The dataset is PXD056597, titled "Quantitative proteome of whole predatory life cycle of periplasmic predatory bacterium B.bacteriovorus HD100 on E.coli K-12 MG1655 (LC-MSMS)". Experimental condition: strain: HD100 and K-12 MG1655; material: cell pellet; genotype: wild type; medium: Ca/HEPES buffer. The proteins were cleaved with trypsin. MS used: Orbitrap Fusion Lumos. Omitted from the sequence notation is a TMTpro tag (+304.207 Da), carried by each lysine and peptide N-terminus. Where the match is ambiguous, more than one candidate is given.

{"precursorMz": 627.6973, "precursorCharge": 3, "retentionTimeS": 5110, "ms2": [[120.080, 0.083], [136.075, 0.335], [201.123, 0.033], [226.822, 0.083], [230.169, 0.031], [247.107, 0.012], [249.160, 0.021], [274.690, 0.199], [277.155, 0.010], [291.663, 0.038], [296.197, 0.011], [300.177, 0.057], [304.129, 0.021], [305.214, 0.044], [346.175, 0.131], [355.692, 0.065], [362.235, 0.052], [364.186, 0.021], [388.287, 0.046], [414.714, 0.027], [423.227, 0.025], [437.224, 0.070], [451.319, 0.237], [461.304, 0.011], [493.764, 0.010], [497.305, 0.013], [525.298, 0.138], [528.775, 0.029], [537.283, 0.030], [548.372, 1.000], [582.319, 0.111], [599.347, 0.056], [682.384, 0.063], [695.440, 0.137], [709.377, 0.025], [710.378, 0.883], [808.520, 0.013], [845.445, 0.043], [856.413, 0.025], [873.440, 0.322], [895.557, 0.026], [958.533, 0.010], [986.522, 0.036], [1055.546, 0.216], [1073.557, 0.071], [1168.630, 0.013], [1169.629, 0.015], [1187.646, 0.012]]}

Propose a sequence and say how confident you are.
GYGQYLSLFPK
Posterior probability: 99%
Also possible: -

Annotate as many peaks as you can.
  548.372 y2
  710.378 b4
  136.075 immonium Y
  873.440 b5
  451.319 y1
  1055.546 b7-H2O
  274.690 y2 2+
  525.298 b2
  695.440 y3
  346.175 internal YLS-H2O
  582.319 b3
  120.080 immonium F
  1073.557 b7
  682.384 a4
  362.235 b1
  305.214 cleaved tag
  845.445 a5
  986.522 b6
  201.123 internal LS
  895.557 y5
  856.413 b5-NH3
  249.160 internal YL-CO
  364.186 internal YLS
  1169.629 b8-H2O M+1
  1168.630 b8-H2O
  497.305 a2
  808.520 y4
  277.155 internal YL
  958.533 a6